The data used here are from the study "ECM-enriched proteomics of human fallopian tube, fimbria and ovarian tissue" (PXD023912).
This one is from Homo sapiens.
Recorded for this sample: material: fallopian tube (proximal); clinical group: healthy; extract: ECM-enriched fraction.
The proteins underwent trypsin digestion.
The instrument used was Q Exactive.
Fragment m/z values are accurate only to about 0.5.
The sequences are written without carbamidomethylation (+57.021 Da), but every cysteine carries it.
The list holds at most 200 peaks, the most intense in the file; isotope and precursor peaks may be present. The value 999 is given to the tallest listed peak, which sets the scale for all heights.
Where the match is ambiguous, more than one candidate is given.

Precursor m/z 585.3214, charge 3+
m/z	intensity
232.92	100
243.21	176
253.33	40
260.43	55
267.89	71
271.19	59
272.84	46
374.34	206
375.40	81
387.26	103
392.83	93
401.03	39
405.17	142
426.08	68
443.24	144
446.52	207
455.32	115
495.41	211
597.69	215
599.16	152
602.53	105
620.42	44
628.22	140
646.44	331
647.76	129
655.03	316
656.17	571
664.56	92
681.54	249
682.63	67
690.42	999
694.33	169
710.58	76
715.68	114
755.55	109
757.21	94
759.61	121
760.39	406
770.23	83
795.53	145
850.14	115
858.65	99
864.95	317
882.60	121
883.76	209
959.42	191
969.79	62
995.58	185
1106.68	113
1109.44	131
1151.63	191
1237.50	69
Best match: (+43.01)-RFSTFLSLLEAADLK (confidence 85%)
Mass error: +0.8 ppm
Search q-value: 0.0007
Order not shown by the fragments: R1-L6, L14-K15
Assignments: b_12++ 690.42, y_6 646.44, b_11++ 655.03, b_12-H2O++ 681.54, y_4 446.52, b_8 995.58, y_2-NH3 243.21, b_6 795.53, b_7 882.60, y_7 759.61, b_10 1237.50, y_2 260.43